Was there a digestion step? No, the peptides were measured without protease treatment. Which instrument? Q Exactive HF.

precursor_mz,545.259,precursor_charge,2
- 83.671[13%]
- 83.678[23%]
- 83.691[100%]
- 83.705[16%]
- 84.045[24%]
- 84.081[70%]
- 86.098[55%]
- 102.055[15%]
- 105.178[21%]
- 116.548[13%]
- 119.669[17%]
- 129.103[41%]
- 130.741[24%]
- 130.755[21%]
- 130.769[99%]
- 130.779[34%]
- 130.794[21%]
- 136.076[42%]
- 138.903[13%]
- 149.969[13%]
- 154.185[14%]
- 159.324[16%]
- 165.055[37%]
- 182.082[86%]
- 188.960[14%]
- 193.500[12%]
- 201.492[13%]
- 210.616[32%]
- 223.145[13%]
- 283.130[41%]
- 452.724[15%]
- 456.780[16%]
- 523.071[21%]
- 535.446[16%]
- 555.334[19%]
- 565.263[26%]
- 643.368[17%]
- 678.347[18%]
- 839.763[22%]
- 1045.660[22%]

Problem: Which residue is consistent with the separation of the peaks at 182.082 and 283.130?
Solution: The separation is 101.048, consistent with threonine (T) at residue mass 101.048.

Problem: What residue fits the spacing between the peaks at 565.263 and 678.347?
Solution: The distance between the peaks is 113.084, which fits the residue mass of leucine or isoleucine (L/I), 113.084.

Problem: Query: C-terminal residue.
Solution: Y = tyrosine.

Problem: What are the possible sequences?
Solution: {"KSYADLETY": "confident, 99%"}

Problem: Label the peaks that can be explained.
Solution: y1 (182.08); imm(K-NH3) (84.08); imm(L/I) (86.10); imm(Y) (136.08); y2 (283.13); b5 (565.26); imm(E-H2O) (84.05); b6 (678.35); imm(E) (102.06)

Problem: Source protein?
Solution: Collagen alpha-5(VI) chain (COL6A5, A8TX70), residues 397 to 405.

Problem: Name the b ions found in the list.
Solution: b5 and b6.